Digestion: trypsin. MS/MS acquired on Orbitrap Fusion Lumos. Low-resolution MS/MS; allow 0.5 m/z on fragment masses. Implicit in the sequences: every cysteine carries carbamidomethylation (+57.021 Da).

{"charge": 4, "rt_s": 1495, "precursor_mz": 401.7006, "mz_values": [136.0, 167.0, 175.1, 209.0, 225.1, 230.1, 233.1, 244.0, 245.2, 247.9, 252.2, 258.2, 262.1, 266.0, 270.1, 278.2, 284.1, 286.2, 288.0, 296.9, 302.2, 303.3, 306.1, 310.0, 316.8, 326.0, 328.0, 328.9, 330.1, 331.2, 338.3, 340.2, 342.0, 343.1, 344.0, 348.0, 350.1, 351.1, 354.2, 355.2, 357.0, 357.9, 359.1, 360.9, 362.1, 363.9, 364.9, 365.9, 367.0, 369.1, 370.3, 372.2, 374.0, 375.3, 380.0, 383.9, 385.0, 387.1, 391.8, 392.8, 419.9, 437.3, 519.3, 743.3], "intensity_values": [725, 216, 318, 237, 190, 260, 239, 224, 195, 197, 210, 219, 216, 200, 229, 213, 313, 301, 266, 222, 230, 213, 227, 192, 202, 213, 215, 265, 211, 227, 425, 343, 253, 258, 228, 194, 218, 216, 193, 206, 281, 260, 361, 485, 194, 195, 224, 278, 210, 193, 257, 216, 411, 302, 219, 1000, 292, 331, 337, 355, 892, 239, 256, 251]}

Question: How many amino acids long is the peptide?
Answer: Residues: 13.

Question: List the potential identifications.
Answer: IYNKDNLSHNTER (prob. 90%)

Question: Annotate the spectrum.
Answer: 175.1 = y(1) +R | 743.3 = y(6) | 372.2 = y(6)²⁺ | 286.2 = y(7)³⁺ or y(2)-H2O | 519.3 = y(4) or b(4) | 136.0 = Y immonium